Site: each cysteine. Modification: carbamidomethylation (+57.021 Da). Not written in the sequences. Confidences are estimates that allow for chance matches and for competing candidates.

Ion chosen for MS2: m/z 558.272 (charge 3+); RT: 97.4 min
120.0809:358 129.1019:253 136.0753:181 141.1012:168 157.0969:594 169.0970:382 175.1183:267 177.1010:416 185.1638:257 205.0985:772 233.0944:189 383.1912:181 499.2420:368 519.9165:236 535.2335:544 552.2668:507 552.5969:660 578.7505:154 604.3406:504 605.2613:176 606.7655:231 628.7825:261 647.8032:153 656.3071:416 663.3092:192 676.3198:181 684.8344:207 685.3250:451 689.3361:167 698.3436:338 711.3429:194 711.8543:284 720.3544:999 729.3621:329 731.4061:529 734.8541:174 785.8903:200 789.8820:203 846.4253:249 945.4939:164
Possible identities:
#1 GFVLGISGGQDSTLAGR with a calcium ion in place of two protons (+37.947 Da) (unlocalised) | toss-up
Annotated peaks: immonium F (120.08); y1 (175.12); a2 (177.10); b2 (205.10); precursor-H2O³⁺ (552.27); precursor-NH3³⁺ (552.60); y6 (604.34); y13²⁺ (628.78); y14-H2O²⁺ (676.32); y14²⁺ (685.33); b8 (731.41); y15²⁺ (734.85)

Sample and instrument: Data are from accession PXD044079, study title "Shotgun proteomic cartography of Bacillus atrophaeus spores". Organism(s): Bacillus atrophaeus ATCC 9372. The sample: strain: ATCC 9372; material: spores; extract: SDS-PAGE single band, trypsin digest. The enzyme used for digestion was trypsin. MS used: Q Exactive HF.